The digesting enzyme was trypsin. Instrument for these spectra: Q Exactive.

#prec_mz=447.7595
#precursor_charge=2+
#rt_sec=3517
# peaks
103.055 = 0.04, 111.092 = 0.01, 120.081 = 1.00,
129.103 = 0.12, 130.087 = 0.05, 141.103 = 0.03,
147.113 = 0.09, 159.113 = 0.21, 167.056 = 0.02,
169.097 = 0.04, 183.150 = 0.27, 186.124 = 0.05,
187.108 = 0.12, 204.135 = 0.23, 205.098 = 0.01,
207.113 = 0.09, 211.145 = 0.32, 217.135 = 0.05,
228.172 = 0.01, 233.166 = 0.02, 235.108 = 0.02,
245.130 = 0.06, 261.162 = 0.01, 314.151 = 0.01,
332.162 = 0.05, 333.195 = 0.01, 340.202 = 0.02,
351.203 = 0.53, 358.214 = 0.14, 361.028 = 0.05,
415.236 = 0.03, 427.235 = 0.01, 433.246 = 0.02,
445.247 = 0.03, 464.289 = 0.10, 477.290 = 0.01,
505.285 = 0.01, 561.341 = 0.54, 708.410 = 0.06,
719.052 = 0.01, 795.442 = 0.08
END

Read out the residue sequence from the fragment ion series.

Taking the precursor at m/z 447.7595 with its charge of 2+, we get a neutral mass of 893.504 Da.

Here is the y series, read from the C-terminus and starting from water plus a proton (19.018):
y1 147.113: +128.095 = K
y2 204.135: +57.022 = G
y3 351.203: +147.068 = F
y4 464.289: +113.086 = L/I
y5 561.341: +97.052 = P
y6 708.410: +147.069 = F
y7 795.442: +87.032 = S
Remaining mass between the last y ion and MH+: 99.07 = V

The assignment is VSFPLFGK, and calculation gives its mass as 893.501 Da. The steps do not tell L from I, so the letters chosen there are not shown by the ladders.

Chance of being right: 99%
Peaks accounted for: Imm-F 120.08; y1-H2O 129.10; y1-NH3 130.09; y1 147.11; a2 159.11; b2-H2O 169.10; int(PL-CO) 183.15; y2-H2O 186.12; b2 187.11; y2 204.14; int(FG) 205.10; int(SF-CO) 207.11; int(PL) 211.15; int(FP-CO) 217.14; int(LF-CO) 233.17; int(SF) 235.11; int(FP) 245.13; int(LF) 261.16; int(SFP-H2O) 314.15; int(SFP) 332.16; y3-H2O 333.20; y3 351.20; int(FPL) 358.21; int(PLFG) 415.24; int(SFPL) 445.25; y4 464.29; int(FPLF) 505.29; y5 561.34; y6 708.41; y7 795.44